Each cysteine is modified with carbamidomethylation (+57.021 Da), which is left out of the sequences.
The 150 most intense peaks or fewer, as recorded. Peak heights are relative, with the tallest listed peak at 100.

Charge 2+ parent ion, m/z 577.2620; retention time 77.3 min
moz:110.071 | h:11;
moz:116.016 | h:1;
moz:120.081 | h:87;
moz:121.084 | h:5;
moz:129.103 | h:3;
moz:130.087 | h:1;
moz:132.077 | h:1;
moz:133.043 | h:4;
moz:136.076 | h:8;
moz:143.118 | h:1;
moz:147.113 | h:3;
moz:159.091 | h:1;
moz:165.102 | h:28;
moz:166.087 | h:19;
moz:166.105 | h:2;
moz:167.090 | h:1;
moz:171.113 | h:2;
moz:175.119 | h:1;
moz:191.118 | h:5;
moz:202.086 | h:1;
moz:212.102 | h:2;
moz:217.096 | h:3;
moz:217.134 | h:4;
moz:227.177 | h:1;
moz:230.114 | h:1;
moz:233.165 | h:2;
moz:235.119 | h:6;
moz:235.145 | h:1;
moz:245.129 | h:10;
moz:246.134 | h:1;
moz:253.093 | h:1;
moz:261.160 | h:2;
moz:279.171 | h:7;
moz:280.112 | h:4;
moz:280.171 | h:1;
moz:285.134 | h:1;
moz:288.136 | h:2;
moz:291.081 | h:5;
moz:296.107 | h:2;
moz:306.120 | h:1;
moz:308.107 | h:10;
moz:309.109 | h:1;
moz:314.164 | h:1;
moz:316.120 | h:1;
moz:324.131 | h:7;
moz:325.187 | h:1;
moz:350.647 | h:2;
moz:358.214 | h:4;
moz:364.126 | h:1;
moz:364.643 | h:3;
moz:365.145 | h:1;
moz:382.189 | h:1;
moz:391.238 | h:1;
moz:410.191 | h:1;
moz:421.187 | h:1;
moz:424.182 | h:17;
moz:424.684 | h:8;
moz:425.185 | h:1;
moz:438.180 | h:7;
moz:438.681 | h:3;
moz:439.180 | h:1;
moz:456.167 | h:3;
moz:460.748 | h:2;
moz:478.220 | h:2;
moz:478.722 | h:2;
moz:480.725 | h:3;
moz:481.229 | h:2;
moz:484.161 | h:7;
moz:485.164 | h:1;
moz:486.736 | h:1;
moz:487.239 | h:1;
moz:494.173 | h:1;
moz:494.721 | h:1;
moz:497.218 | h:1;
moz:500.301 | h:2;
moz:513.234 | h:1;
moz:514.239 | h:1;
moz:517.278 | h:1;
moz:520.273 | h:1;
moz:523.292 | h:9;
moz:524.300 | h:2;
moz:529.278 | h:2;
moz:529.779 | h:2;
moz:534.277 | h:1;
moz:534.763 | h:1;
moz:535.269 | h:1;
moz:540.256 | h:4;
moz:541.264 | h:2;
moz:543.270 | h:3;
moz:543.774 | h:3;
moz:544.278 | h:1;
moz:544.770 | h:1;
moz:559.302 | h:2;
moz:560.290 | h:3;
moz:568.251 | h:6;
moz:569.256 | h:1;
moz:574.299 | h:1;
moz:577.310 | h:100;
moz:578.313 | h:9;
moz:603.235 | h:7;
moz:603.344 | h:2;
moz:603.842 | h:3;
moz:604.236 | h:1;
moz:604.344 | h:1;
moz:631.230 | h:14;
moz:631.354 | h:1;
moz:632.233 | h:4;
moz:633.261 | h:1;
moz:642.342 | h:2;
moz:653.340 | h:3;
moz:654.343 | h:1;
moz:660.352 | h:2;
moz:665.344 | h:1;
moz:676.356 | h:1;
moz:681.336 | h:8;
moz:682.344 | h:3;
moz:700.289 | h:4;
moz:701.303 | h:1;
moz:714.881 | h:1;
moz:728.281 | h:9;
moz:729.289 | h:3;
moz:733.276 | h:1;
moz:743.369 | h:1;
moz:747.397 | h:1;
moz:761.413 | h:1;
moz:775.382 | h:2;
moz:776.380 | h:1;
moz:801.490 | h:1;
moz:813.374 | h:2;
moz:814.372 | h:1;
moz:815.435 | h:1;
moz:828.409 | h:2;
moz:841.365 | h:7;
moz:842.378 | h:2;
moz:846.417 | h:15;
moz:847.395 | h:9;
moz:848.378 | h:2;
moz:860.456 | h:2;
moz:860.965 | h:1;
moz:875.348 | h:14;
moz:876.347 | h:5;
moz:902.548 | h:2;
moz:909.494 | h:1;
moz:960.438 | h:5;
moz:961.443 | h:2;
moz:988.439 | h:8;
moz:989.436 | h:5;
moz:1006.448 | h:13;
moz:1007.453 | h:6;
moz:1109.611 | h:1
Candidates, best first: {"FCADHPFLF": 0.95}
Calculated mass: 1152.5063 Da; Mass error: +2.8 ppm; Matched intensity: 51%; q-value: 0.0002; Precursor neutral mass: 1152.509 Da; Termini: one end was not made by the enzyme; Residues whose order the peaks leave open: none
Annotated peaks:
- 110.071: imm(H)
- 120.081: imm(F)
- 121.084: imm(F) M+1
- 133.043: imm(C(cam))
- 166.087: y1
- 167.090: y1 M+1
- 217.134: int. PF-CO
- 235.119: int. HP
- 245.129: int. PF
- 246.134: int. PF M+1
- 253.093: int. DH
- 261.160: y2-H2O
- 279.171: y2
- 280.112: a2
- 308.107: b2
- 309.109: b2 M+1
- 316.120: b5 2+
- 324.131: int. ADH
- 358.214: int. PFL
- 364.643: b6 2+
- 365.145: b6 2+ M+1
- 382.189: int. HPF
- 421.187: int. ADHP
- 438.180: b7 2+
- 438.681: b7 2+ M+1
- 439.180: b7 2+ M+2
- 484.161: int. CADH
- 485.164: int. CADH M+1
- 494.173: b4
- 494.721: b8 2+
- 497.218: int. DHPF
- 523.292: y4
- 524.300: y4 M+1
- 568.251: precursor-H2O 2+
- 603.235: a5
- 604.236: a5 M+1
- 631.230: b5
- 632.233: b5 M+1
- 660.352: y5
- 700.289: a6
- 728.281: b6
- 729.289: b6 M+1
- 775.382: y6
- 776.380: y6 M+1
- 828.409: y7-H2O
- 846.417: y7
- 875.348: b7
- 876.347: b7 M+1
- 960.438: a8
- 961.443: a8 M+1
- 988.439: b8
- 989.436: b8 M+1
- 1006.448: y8
- 1007.453: y8 M+1

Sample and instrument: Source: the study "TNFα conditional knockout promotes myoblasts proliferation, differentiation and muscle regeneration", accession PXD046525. Organism: Mus musculus. Recorded for this sample: material: primary myoblasts; genotype: floxed control (Tnf flox); time: 2 days differentiation; extract: cytoplasmic protein fraction. The sample was digested using trypsin. Instrument: Orbitrap Exploris 480 (fragmentation by HCD).